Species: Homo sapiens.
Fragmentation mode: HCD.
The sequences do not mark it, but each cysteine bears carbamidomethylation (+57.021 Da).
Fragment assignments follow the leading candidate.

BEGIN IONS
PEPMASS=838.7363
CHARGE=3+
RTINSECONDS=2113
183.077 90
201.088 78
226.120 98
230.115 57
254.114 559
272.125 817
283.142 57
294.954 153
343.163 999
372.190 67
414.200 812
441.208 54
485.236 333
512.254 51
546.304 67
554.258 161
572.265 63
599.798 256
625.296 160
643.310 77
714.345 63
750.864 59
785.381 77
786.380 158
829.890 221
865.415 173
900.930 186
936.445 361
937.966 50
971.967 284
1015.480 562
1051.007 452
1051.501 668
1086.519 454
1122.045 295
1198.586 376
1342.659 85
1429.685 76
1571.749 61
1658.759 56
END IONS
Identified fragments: 343.16 b(4); 272.13 b(3); 414.20 b(5); 1051.50 y(25)++ isotope; 1015.48 y(24)++; 254.11 b(3)-H2O; 1086.52 y(26)++; 1051.01 y(25)++; 1198.59 y(13); 936.45 y(22)++; 485.24 b(6); 1122.05 y(27)++; 971.97 y(23)++; 599.80 y(13)++; 829.89 y(19)++; 900.93 y(21)++; 865.42 y(20)++; 554.26 b(7)-H2O; 625.30 b(8)-H2O; 786.38 y(18)++; 183.08 b(2)-H2O; 1342.66 y(15); 201.09 b(2); 643.31 b(8); 785.38 b(10); 1429.69 y(16); 372.19 y(8)-H2O++; 546.30 y(5); 572.27 b(7); 714.35 b(9); 1571.75 y(18); 750.86 y(17)++; 230.12 int(SAA); 1658.76 y(19)
Plausible peptides: {"(+42.01)-ASAAAASAAAASAASGSPGPGEGSAGGEKR": "99%"}
PTMs: acetylation on the N-terminus
Elemental formula: C100H164N34O42
Precursor mass error: +5.1 ppm
Protein match: Transcription intermediary factor 1-beta (TRIM28, Q13263)
Position in protein: 3-32
Organism: Homo sapiens
Stretches of unproven order: A1-S2, G16-S17, P18-A25, G26-R30